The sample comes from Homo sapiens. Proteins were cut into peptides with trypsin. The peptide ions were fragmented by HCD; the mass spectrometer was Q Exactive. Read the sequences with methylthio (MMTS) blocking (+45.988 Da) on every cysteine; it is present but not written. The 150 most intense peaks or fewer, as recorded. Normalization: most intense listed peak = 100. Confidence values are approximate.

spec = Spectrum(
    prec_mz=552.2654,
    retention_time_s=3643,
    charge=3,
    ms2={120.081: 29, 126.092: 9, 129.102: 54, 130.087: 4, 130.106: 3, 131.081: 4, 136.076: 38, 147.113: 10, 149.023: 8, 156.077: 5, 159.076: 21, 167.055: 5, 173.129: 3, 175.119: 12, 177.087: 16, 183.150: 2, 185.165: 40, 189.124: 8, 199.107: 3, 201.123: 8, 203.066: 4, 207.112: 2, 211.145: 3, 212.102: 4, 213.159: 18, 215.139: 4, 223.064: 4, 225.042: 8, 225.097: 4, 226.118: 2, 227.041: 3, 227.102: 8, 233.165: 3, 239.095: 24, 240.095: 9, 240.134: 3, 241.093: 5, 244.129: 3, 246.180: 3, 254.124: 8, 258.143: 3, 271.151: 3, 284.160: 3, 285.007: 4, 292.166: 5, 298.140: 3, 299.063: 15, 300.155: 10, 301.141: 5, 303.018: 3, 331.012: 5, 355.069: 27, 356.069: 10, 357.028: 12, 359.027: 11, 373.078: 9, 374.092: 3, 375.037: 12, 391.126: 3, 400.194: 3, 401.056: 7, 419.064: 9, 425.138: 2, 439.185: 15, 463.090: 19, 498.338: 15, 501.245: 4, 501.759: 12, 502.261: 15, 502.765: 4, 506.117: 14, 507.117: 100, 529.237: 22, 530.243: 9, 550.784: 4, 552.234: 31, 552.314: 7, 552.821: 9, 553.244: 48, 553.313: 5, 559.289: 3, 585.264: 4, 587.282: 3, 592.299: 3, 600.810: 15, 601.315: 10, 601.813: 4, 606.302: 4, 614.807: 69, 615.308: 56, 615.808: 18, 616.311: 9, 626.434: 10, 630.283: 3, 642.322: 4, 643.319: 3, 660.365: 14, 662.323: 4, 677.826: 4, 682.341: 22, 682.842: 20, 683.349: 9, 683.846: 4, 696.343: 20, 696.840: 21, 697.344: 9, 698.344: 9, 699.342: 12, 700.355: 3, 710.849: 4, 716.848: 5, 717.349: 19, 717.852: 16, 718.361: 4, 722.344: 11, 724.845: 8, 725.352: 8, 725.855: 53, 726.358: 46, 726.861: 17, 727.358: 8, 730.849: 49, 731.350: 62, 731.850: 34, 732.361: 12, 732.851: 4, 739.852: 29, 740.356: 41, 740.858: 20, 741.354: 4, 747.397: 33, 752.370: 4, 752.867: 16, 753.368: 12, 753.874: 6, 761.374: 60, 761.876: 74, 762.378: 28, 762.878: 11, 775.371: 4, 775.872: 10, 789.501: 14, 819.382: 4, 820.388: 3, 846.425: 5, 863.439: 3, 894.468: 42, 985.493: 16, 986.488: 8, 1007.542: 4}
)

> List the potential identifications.
NREELGFRPEYSAS, very high, 99%

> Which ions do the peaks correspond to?
120.081: immonium F | 136.076: immonium Y | 159.076: y2-H2O | 177.087: y2 | 254.124: b2-NH3 | 271.151: b2 | 300.155: internal ELG | 400.194: b3 | 501.245: a4 | 501.759: b8^2+ | 529.237: b4 | 530.243: b4 isotope | 614.807: b10^2+ | 615.308: b10^2+ isotope | 615.808: b10^2+ 2nd isotope | 616.311: b10^2+ 3rd isotope | 642.322: b5 | 696.343: b11^2+ | 696.840: b11^2+ isotope | 697.344: b11^2+ 2nd isotope | 699.342: b6 | 730.849: b12-H2O^2+ | 731.350: b12-H2O^2+ isotope | 731.850: b12-H2O^2+ 2nd isotope | 739.852: b12^2+ | 740.356: b12^2+ isotope | 740.858: b12^2+ 2nd isotope | 741.354: b12^2+ 3rd isotope | 775.371: b13^2+ | 985.493: b8-NH3

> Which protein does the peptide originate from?
Poly [ADP-ribose] polymerase 1 (PARP1, P09874), residues 166 to 179.